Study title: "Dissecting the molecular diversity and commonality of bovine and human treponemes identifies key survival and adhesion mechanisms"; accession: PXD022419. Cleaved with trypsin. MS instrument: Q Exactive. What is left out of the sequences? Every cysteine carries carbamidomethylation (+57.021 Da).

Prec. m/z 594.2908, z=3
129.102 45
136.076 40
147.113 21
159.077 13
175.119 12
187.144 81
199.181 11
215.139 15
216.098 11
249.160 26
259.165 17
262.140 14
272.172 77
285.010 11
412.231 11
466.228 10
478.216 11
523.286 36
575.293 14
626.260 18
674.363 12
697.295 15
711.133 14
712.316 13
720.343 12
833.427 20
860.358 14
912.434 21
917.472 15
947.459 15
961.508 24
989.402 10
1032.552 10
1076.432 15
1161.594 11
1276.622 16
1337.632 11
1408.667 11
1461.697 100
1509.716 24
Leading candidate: TGLTADCTKLEISEDK (prob. 0.99)
Modifications: only the fixed ones
Formula: C73H125N19O30S
Theoretical neutral mass: 1779.8560 Da
Precursor mass error: -3.1 ppm
Share of listed intensity explained: 21%
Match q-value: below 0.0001
From protein: Electron transfer flavoprotein subunit alpha (etfA, A0A0B7GWC8)
Residues: 119-134
Fragment assignments: y1+ at 147.113, y2+ at 262.140, y4+ at 478.216, y6+ at 720.343, y7+ at 833.427, y11+ at 1337.632, y12+ at 1408.667, y13+ at 1509.716, b2+ at 159.077, y1-H2O+ at 129.102
Probable co-eluting peptide: LSEYACFGDK [z=2] - y4+ at 466.228, y5+ at 626.260, y6+ at 697.295, y7+ at 860.358, y8+ at 989.402, y9+ at 1076.432